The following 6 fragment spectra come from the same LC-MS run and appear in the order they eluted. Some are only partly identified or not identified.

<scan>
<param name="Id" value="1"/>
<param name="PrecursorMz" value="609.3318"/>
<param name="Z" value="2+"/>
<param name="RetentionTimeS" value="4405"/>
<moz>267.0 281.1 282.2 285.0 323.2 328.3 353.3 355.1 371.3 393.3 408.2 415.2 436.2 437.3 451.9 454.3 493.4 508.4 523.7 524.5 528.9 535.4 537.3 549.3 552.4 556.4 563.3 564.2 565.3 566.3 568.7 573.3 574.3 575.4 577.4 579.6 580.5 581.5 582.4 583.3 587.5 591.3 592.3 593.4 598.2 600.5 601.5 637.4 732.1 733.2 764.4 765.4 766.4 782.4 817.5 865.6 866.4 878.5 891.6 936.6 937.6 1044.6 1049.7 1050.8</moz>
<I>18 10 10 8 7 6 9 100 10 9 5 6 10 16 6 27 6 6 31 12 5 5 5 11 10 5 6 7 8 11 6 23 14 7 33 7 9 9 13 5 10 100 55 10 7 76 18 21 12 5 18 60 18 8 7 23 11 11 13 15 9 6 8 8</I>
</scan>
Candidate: PALATGNTVVM[+15.9949]K, 0.99
Monoisotopic mass: 1216.6486 Da; Mass error: +0.4 ppm; Matched intensity: 21%
Marked peaks: 353.3 = b4, 393.3 = y3, 436.2 = b5-H2O, 454.3 = b5, 493.4 = b6-H2O, 600.5 = p-H2O++, 764.4 = y7, 865.6 = y8, 866.4 = y8 isotope, 936.6 = y9, 937.6 = y9 isotope, 1049.7 = y10

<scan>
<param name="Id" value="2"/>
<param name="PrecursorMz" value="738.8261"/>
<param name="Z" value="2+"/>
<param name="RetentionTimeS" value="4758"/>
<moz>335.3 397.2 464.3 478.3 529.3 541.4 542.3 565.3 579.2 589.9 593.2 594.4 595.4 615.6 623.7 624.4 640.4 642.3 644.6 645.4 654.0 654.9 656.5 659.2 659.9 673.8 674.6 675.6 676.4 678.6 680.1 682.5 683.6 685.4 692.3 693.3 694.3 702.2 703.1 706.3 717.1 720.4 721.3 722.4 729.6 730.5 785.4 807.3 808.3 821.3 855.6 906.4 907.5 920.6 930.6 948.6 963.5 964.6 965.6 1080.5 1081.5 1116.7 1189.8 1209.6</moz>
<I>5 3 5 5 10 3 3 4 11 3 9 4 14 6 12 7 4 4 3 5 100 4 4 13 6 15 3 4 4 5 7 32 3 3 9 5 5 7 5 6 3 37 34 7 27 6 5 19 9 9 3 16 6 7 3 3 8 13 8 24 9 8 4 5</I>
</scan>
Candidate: IGPEC[+71.0371]VDIDEC[+57.0215]R, 0.90
Monoisotopic mass: 1475.6385 Da; Mass error: -0.6 ppm; Matched intensity: 46%
Marked peaks: 335.3 = y2, 397.2 = b4, 464.3 = y3, 579.2 = y4, 642.3 = a6, 654.0 = y10++, 682.5 = y11++, 692.3 = y5, 693.3 = y5 isotope, 729.6 = p-H2O++, 785.4 = b7, 807.3 = y6, 808.3 = y6 isotope, 906.4 = y7, 907.5 = y7 isotope, 1080.5 = y8, 1081.5 = y8 isotope, 1209.6 = y9

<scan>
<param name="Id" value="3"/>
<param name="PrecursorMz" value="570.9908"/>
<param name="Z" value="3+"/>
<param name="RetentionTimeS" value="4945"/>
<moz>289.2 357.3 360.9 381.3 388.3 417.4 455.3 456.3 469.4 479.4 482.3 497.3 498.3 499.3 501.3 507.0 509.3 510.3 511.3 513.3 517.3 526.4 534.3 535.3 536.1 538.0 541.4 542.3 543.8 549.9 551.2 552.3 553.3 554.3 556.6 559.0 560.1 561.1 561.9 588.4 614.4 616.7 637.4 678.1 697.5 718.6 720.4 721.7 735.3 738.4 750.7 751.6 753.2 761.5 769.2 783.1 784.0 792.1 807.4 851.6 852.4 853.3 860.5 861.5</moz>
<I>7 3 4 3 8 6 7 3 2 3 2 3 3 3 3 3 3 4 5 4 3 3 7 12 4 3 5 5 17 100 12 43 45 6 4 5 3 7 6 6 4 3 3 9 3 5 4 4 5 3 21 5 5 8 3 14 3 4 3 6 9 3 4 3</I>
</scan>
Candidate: QT[-18.0106]GPISATLVM[+15.9949]TRPIK, 0.85
Monoisotopic mass: 1709.9498 Da; Mass error: +0.4 ppm; Matched intensity: 14%
Marked peaks: 357.3 = y3, 513.3 = y4, 614.4 = y5, 637.4 = b7, 678.1 = b13++, 738.4 = b8, 750.7 = y14++, 761.5 = y6, 783.1 = b15++ or y15-H2O++, 860.5 = y7

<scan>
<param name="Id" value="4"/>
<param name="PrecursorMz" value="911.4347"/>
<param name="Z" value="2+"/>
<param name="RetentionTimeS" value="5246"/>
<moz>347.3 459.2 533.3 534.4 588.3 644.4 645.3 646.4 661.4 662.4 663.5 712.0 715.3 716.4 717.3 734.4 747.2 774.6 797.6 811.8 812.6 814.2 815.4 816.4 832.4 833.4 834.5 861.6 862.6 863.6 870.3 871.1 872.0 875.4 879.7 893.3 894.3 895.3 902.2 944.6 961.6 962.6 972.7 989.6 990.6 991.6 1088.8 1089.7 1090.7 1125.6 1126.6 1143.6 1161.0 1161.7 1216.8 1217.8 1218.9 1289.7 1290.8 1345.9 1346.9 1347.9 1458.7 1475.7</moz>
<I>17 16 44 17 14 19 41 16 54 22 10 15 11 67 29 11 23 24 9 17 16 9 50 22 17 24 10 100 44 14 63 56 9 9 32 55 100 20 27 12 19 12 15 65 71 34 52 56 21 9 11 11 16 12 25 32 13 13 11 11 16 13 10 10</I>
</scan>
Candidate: Q[+0.9840]AEM[+15.9949]EGAVQSIQGELSK, 0.65; alternatively QAEM[+15.9949]EGAVQ[+0.9840]SIQGELSK, 0.15
The fragments leave the site open.
Marked peaks (first sequence): 347.3 = y3, 459.2 = b4-H2O, 533.3 = y5, 534.4 = y5 isotope, 588.3 = b5-H2O, 644.4 = y6-NH3, 645.3 = b6-H2O, 646.4 = b6-H2O isotope, 661.4 = y6, 662.4 = y6 isotope, 716.4 = b7-H2O, 734.4 = b7, 747.2 = y14++, 774.6 = y7, 811.8 = y15++, 815.4 = b8-H2O, 833.4 = b8, 834.5 = b8 isotope, 861.6 = y8, 862.6 = y8 isotope, 961.6 = b9, 962.6 = b9 isotope, 989.6 = y9, 1088.8 = y10, 1143.6 = b11-H2O, 1161.7 = b11, 1216.8 = y12, 1289.7 = b12, 1290.8 = b12 isotope, 1345.9 = y13, 1458.7 = b14-NH3, 1475.7 = b14

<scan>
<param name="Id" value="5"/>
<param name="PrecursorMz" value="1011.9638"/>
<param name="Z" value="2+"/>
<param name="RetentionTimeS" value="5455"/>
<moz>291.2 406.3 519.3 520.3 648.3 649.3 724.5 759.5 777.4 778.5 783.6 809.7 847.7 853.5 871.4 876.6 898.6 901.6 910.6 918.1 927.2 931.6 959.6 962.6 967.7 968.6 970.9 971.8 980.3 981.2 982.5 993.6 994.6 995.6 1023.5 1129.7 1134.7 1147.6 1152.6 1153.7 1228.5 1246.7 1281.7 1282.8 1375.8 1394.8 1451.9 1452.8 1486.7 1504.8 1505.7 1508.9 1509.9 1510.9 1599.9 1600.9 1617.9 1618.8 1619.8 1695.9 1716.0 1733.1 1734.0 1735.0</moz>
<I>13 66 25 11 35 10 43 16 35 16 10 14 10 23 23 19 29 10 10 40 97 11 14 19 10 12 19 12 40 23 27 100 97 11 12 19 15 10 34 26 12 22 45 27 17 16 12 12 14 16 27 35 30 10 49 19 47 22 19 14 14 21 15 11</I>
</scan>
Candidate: VAGTGEGGLEEM[+15.9949]VEELN[+0.9840]SGK, 0.90
Monoisotopic mass: 2021.9099 Da; Mass error: +1.5 ppm; Matched intensity: 57%
Marked peaks: 291.2 = y3, 406.3 = y4, 519.3 = y5, 520.3 = y5 isotope, 648.3 = y6, 649.3 = y6 isotope, 724.5 = b9-H2O, 759.5 = y7-H2O, 777.4 = y7, 778.5 = y7 isotope, 853.5 = b10-H2O, 871.4 = b10, 876.6 = y8, 898.6 = y17++, 918.1 = y18-H2O++, 927.2 = y18++, 962.6 = y19++, 982.5 = b11-H2O, 1023.5 = y9, 1147.6 = b12, 1152.6 = y10, 1153.7 = y10 isotope, 1246.7 = b13, 1281.7 = y11, 1282.8 = y11 isotope, 1394.8 = y12, 1486.7 = b15-H2O, 1504.8 = b15, 1508.9 = y14, 1509.9 = y14 isotope, 1617.9 = b16, 1618.8 = b16 isotope

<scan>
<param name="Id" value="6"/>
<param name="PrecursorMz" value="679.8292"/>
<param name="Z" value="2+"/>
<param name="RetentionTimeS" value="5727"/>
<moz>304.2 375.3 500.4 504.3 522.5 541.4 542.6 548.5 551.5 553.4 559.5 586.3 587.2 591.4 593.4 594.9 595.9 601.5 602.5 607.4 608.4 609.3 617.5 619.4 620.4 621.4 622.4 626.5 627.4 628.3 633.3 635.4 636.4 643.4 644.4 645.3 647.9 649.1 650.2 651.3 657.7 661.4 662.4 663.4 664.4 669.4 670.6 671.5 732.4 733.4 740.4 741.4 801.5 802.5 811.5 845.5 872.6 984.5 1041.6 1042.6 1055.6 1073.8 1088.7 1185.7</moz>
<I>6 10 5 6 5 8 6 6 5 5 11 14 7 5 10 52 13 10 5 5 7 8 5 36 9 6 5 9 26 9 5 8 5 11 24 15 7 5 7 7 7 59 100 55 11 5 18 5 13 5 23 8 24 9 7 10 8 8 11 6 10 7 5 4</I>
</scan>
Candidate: [+27.9949]-GATQQILDEAER, 0.85
Monoisotopic mass: 1357.6474 Da; Mass error: -2.6 ppm; Matched intensity: 24%
Marked peaks: 304.2 = y2, 375.3 = y3, 504.3 = y4, 551.5 = y9++, 609.3 = b6-H2O, 619.4 = y5, 620.4 = y5 isotope, 627.4 = b6, 628.3 = b6 isotope, 732.4 = y6, 733.4 = y6 isotope, 740.4 = b7, 741.4 = b7 isotope, 845.5 = y7, 984.5 = b9, 1055.6 = b10, 1185.7 = y10-NH3

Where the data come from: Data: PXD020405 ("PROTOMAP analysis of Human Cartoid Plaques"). Derived from Homo sapiens. Recorded for this sample: material: carotid atherosclerotic plaque tissue; clinical group: carotid atherosclerosis; method: SDS-PAGE in-gel tryptic digest, label-free LC-MS/MS; fraction: gel band 10. Protease used: trypsin. Note that fragmentation was by CID. MS2 resolution: low (0.5 m/z tolerance).